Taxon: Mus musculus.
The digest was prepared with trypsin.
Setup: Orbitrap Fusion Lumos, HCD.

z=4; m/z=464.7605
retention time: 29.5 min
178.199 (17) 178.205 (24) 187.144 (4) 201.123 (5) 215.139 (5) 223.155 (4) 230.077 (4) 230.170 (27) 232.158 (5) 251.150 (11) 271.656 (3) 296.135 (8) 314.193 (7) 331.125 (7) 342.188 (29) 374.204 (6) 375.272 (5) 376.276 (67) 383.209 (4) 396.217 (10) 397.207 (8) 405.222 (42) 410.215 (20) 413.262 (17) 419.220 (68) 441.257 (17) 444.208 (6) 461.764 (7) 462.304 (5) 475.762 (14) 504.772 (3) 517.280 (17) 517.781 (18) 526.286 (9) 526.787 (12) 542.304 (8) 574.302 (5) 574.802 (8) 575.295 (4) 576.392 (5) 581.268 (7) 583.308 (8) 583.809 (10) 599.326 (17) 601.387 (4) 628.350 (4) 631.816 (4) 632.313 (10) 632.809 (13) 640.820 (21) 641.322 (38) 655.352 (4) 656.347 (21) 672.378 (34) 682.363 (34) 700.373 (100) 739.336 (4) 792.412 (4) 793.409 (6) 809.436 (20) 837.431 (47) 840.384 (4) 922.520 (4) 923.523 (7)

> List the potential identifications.
- RGQVTGTHLTNDISK[+229.1629] (confidence 99%)

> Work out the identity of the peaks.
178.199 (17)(?) 178.205 (24)(?) 187.144 (4)(int LT-CO) 201.123 (5)(int VT) 215.139 (5)(int LT) 223.155 (4)(y2-H2O²⁺) 230.077 (4)(int ND) 230.170 (27)(whole tag) 232.158 (5)(y2²⁺) 251.150 (11)(int HL) 271.656 (3)(b5²⁺) 296.135 (8)(int GTH) 314.193 (7)(a3) 331.125 (7)(int TND) 342.188 (29)(b3) 374.204 (6)(?) 375.272 (5)(?) 376.276 (67)(y1) 383.209 (4)(?) 396.217 (10)(?) 397.207 (8)(?) 405.222 (42)(?) 410.215 (20)(b8-H2O²⁺) 413.262 (17)(a4) 419.220 (68)(b8²⁺) 441.257 (17)(b4) 444.208 (6)(int LTND) 461.764 (7)(?) 462.304 (5)(?) 475.762 (14)(b9²⁺) 504.772 (3)(?) 517.280 (17)(b10-H2O²⁺) 517.781 (18)(b10-H2O²⁺+i) 526.286 (9)(b10²⁺) 526.787 (12)(b10²⁺+i) 542.304 (8)(b5) 574.302 (5)(b11-H2O²⁺) 574.802 (8)(?) 575.295 (4)(?) 576.392 (5)(y3) 581.268 (7)(?) 583.308 (8)(b11²⁺) 583.809 (10)(b11²⁺+i) 599.326 (17)(b6) 601.387 (4)(?) 628.350 (4)(?) 631.816 (4)(b12-H2O²⁺) 632.313 (10)(b12-NH3²⁺) 632.809 (13)(b12-NH3²⁺+i) 640.820 (21)(b12²⁺) 641.322 (38)(?) 655.352 (4)(?) 656.347 (21)(?) 672.378 (34)(a7) 682.363 (34)(b7-H2O) 700.373 (100)(b7) 739.336 (4)(?) 792.412 (4)(?) 793.409 (6)(?) 809.436 (20)(a8) 837.431 (47)(b8) 840.384 (4)(?) 922.520 (4)(?) 923.523 (7)(?)

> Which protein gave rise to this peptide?
Sterol-4-alpha-carboxylate 3-dehydrogenase, decarboxylating (Nsdhl, Q9R1J0), residues 11 to 25.

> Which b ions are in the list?
b3, b4, b5, b6, b7, b8, b9, b10, b11 and b12.